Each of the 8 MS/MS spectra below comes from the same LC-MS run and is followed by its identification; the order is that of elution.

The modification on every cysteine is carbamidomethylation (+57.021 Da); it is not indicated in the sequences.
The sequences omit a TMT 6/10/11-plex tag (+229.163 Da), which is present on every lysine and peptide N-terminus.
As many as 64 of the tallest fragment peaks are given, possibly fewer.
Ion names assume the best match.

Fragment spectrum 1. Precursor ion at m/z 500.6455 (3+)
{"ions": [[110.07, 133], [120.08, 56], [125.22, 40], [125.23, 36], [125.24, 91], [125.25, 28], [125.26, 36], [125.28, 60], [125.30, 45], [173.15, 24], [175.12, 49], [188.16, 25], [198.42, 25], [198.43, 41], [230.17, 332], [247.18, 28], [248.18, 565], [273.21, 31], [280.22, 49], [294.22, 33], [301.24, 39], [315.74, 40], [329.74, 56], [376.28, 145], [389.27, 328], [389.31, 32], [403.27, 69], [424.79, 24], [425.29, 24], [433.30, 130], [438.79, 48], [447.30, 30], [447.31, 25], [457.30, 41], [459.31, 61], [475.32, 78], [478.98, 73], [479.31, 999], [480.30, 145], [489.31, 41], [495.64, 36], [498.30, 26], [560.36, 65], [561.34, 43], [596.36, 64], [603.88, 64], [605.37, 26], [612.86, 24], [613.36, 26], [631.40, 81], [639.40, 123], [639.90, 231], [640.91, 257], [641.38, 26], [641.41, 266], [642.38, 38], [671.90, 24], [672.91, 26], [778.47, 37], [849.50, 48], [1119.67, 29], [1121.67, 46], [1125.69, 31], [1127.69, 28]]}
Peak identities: 376.28 [y1 +K] | 294.22 [b1^2+ +K] | 329.74 [b2^2+ +A] | 403.27 [b3^2+ +F] | 438.79 [b4^2+ +A] | 489.31 [b5^2+ +T] | 459.31 [y2-CH4SO] | 560.36 [y3-CH4SO] | 631.40 [y4-CH4SO] | 778.47 [y5-CH4SO] | 849.50 [y6-CH4SO] | 479.31 [prec-CH4SO^3+] | 120.08 [immonium F] | 230.17 [tag ion]
Best hit: KAFATM[Oxidation]K - very likely
PTMs: oxidation on M6

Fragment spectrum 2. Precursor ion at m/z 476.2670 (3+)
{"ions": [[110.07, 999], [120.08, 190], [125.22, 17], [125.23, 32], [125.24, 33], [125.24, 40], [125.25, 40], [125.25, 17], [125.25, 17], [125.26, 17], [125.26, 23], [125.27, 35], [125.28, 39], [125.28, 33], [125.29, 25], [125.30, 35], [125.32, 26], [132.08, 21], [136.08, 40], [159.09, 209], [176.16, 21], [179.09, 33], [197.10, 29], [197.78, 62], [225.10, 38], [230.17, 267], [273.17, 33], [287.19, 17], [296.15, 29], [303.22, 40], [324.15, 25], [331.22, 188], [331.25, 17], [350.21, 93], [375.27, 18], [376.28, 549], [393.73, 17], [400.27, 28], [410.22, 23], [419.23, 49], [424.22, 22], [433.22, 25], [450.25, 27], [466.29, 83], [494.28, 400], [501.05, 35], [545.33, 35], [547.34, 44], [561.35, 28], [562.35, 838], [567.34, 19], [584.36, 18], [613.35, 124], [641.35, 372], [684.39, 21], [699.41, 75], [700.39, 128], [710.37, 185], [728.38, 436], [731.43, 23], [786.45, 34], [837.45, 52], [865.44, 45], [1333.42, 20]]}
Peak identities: 376.28 [y1 +K] | 562.35 [y2 +W] | 699.41 [y3 +H] | 350.21 [y3^2+] | 786.45 [y4 +S] | 393.73 [y4^2+] | 331.22 [b1 +T] | 494.28 [b2 +Y] | 641.35 [b3 +F] | 728.38 [b4 +S] | 865.44 [b5 +H] | 433.22 [b5^2+] | 545.33 [y2-NH3] | 273.17 [y2-NH3^2+] | 710.37 [b4-H2O] | 424.22 [b5-H2O^2+] | 303.22 [a1] | 466.29 [a2] | 613.35 [a3] | 700.39 [a4] | 837.45 [a5] | 197.10 [SH-CO internal] | 225.10 [SH internal] | 296.15 [HW-CO internal] | 324.15 [HW internal] | 110.07 [immonium H] | 120.08 [immonium F] | 136.08 [immonium Y] | 159.09 [immonium W] | 230.17 [tag ion]
Best hit: TYFSHWK - near certain
PTMs: only the fixed ones

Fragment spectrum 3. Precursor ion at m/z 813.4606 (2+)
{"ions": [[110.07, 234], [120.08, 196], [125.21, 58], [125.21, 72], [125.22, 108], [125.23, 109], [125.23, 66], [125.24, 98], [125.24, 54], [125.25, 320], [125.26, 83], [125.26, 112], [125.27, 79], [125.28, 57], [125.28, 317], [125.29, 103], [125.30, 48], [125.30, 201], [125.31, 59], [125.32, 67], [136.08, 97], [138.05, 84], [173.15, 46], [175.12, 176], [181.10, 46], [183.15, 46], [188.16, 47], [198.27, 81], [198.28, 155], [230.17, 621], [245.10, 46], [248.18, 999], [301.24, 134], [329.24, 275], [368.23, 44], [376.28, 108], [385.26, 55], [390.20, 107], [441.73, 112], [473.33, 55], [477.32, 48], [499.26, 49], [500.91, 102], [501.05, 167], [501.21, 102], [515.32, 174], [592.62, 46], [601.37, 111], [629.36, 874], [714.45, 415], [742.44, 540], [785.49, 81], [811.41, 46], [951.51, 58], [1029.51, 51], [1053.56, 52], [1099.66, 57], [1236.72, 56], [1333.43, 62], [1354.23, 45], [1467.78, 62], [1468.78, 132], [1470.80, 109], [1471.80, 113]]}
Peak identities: 175.12 [y1 +R] | 385.26 [y3 +PL] | 1099.66 [y10] | 1236.72 [y11 +H] | 390.20 [b1 +C] | 811.41 [b5] | 441.73 [b6^2+ +A] | 1029.51 [b7 +F] | 368.23 [y3-NH3] | 499.26 [a2] | 110.07 [immonium H] | 120.08 [immonium F] | 230.17 [tag ion]
Best hit: CHGLNAFIVPLR - very likely
PTMs: only the fixed ones

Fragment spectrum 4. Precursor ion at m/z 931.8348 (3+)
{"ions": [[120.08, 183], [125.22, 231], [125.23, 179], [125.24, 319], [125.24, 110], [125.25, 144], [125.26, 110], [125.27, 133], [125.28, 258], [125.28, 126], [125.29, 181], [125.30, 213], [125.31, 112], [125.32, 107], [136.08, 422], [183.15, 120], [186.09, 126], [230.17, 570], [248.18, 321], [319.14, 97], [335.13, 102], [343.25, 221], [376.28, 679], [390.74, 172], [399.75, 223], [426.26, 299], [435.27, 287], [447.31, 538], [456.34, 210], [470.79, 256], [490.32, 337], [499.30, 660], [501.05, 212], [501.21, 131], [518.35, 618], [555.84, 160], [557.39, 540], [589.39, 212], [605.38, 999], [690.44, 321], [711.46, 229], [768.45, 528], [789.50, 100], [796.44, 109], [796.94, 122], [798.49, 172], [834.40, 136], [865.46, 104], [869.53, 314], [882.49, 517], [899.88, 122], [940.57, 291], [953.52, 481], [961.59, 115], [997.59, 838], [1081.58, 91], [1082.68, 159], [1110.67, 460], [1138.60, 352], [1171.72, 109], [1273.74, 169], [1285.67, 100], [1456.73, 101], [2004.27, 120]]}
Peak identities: 376.28 [y1 +K] | 447.31 [y2 +A] | 518.35 [y3 +A] | 605.38 [y4 +S] | 768.45 [y5 +Y] | 882.49 [y6 +N] | 953.52 [y7 +A] | 1081.58 [y8 +Q] | 1138.60 [y9 +G] | 1285.67 [y10 +F] | 1456.73 [y12 +GN] | 343.25 [b1 +I] | 456.34 [b2 +I] | 865.46 [y6-NH3] | 711.46 [b5-CH4SO] | 798.49 [b6-CH4SO] | 869.53 [b7-CH4SO] | 940.57 [b8-CH4SO] | 997.59 [b9-CH4SO] | 1110.67 [b10-CH4SO] | 1273.74 [b11-CH4SO] | 319.14 [GNF internal] | 335.13 [YGN internal] | 120.08 [immonium F] | 136.08 [immonium Y] | 230.17 [tag ion]
Best hit: IIM[Oxidation]TASAAGLYGNFGQANYSAAK - very likely
PTMs: oxidation on M3

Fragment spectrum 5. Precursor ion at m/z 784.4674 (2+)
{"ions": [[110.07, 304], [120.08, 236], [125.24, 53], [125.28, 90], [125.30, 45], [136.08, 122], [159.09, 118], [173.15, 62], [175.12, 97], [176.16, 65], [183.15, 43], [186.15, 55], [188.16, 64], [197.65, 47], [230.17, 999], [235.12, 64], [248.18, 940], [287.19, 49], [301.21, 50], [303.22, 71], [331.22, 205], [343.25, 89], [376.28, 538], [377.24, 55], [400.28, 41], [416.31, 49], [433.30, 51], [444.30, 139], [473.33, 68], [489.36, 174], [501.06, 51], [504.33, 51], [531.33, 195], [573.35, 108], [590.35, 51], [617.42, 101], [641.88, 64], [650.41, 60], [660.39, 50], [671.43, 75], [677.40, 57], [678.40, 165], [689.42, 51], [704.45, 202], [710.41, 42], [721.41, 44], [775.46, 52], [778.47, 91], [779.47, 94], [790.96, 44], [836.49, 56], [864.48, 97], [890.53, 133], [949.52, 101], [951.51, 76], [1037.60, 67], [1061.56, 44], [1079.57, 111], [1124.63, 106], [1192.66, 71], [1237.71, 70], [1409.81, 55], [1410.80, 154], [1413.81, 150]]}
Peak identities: 376.28 [y1 +K] | 489.36 [y2 +I] | 617.42 [y3 +Q] | 704.45 [y4 +S] | 890.53 [y5 +W] | 1037.60 [y6 +F] | 1124.63 [y7 +S] | 1237.71 [y8 +L] | 331.22 [b1 +T] | 444.30 [b2 +L] | 531.33 [b3 +S] | 678.40 [b4 +F] | 864.48 [b5 +W] | 951.51 [b6 +S] | 1079.57 [b7 +Q] | 1192.66 [b8 +I] | 660.39 [b4-H2O] | 1061.56 [b7-H2O] | 303.22 [a1] | 416.31 [a2] | 650.41 [a4] | 836.49 [a5] | 775.46 [prec-H2O^2+] | 120.08 [immonium F] | 159.09 [immonium W] | 230.17 [tag ion]
Best hit: TLSFWSQIK - near certain
PTMs: only the fixed ones

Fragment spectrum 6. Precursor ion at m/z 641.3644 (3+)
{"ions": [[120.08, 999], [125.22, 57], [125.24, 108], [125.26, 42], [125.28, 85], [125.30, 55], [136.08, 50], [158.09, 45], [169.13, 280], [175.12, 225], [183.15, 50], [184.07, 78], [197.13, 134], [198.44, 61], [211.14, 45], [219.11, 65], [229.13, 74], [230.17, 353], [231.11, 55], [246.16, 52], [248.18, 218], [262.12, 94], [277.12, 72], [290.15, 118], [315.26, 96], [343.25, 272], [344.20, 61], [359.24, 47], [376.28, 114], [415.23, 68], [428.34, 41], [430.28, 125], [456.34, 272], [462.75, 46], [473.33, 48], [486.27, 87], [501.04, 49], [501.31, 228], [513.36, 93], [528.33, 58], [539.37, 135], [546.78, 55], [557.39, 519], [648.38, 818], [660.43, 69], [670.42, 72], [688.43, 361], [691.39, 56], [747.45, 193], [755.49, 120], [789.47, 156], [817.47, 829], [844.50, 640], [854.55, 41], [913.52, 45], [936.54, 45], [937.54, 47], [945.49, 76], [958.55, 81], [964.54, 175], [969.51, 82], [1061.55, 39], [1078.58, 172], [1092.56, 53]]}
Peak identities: 175.12 [y1 +R] | 246.16 [y2 +A] | 359.24 [y3 +I] | 430.28 [y4 +A] | 501.31 [y5 +A] | 648.38 [y6 +F] | 747.45 [y7 +V] | 844.50 [y8 +P] | 958.55 [y9 +N] | 343.25 [b1 +L] | 456.34 [b2 +I] | 557.39 [b3 +T] | 688.43 [b4 +M] | 817.47 [b5 +E] | 964.54 [b6 +F] | 1078.58 [b7 +N] | 158.09 [y1-NH3] | 229.13 [y2-NH3] | 539.37 [b3-H2O] | 670.42 [b4-H2O] | 1061.55 [b7-NH3] | 315.26 [a1] | 428.34 [a2] | 660.43 [a4] | 789.47 [a5] | 936.54 [a6] | 169.13 [PV-CO internal] | 197.13 [PV internal] | 219.11 [FA internal] | 262.12 [FN internal] | 277.12 [EF internal] | 290.15 [FAA internal] | 344.20 [PVF internal] | 415.23 [PVFA internal] | 486.27 [PVFAA internal] | 120.08 [immonium F] | 230.17 [tag ion] | 937.54 [a6 isotope]
Best hit: LITMEFNPVFAAIAR - near certain
PTMs: only the fixed ones

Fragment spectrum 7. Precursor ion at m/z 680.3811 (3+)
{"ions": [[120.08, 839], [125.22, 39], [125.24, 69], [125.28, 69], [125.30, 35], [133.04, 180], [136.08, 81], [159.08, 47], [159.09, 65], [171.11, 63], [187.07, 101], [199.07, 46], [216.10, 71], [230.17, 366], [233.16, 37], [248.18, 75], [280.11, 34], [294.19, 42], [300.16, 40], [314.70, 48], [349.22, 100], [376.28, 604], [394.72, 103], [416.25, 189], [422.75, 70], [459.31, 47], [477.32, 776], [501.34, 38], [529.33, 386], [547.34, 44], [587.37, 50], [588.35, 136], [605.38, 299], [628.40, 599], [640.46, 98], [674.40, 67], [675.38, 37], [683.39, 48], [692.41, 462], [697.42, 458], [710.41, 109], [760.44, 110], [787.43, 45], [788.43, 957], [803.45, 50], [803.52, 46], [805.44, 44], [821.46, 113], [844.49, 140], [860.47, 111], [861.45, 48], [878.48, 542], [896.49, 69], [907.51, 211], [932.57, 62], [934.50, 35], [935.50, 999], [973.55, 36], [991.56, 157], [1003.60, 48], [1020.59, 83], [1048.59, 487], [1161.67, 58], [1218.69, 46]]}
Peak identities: 376.28 [y1 +K] | 477.32 [y2 +T] | 605.38 [y3 +Q] | 692.41 [y4 +S] | 821.46 [y5 +E] | 878.48 [y6 +G] | 991.56 [y7 +L] | 416.25 [b1 +W] | 529.33 [b2 +L] | 628.40 [b3 +V] | 788.43 [b4 +C] | 935.50 [b5 +F] | 1048.59 [b6 +L] | 1161.67 [b7 +L] | 1218.69 [b8 +G] | 459.31 [y2-H2O] | 587.37 [y3-H2O] | 588.35 [y3-NH3] | 294.19 [y3-H2O^2+] | 674.40 [y4-H2O] | 675.38 [y4-NH3] | 803.45 [y5-H2O] | 860.47 [y6-H2O] | 861.45 [y6-NH3] | 973.55 [y7-H2O] | 501.34 [a2] | 760.44 [a4] | 907.51 [a5] | 1020.59 [a6] | 159.08 [GE-CO internal] | 171.11 [LG internal] | 187.07 [GE internal] | 216.10 [SQ internal] | 300.16 [LGE internal] | 120.08 [immonium F] | 133.04 [immonium C(cam)] | 159.09 [immonium W] | 230.17 [tag ion]
Best hit: WLVCFLLGESQTK - very likely
PTMs: only the fixed ones

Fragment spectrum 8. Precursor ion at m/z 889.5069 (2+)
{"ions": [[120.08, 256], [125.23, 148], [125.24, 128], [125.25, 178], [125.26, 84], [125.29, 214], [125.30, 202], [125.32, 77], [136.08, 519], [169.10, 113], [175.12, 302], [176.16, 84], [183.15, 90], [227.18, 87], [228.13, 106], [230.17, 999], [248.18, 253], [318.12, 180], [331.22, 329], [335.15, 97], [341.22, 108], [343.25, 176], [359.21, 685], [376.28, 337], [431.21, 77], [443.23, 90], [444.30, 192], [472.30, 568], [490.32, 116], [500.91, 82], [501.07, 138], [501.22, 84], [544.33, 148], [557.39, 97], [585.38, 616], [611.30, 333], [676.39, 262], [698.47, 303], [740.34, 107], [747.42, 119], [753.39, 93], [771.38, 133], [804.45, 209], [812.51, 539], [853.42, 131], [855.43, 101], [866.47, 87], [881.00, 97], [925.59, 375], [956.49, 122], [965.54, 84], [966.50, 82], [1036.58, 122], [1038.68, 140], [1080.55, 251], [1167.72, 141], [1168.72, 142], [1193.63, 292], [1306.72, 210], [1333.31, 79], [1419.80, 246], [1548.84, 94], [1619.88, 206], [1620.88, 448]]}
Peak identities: 175.12 [y1 +R] | 335.15 [y2 +C] | 611.30 [y4 +YL] | 740.34 [y5 +E] | 853.42 [y6 +I] | 966.50 [y7 +L] | 1080.55 [y8 +N] | 1193.63 [y9 +L] | 1306.72 [y10 +L] | 1419.80 [y11 +L] | 359.21 [b1 +E] | 472.30 [b2 +L] | 585.38 [b3 +L] | 698.47 [b4 +L] | 812.51 [b5 +N] | 925.59 [b6 +L] | 1038.68 [b7 +I] | 1167.72 [b8 +E] | 318.12 [y2-NH3] | 431.21 [y3-NH3] | 331.22 [a1] | 444.30 [a2] | 557.39 [a3] | 881.00 [prec-NH3^2+] | 227.18 [LL internal] | 228.13 [LN internal] | 341.22 [LLN internal] | 136.08 [immonium Y] | 230.17 [tag ion] | 1168.72 [b8 isotope]
Best hit: ELLLNLIEYLCR - near certain
PTMs: only the fixed ones

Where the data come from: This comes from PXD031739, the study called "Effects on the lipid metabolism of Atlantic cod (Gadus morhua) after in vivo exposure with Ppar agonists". The biological source of the sample is Gadus morhua. Juvenile male Atlantic cod were injected with the Ppar agonists WY-14,643 or GW501516 at low and high dose, or with solvent control. Liver proteomics with TMT 10-plex labelling was used to study effects on lipid metabolism. Proteolysis: trypsin. Measured on Q Exactive (HCD).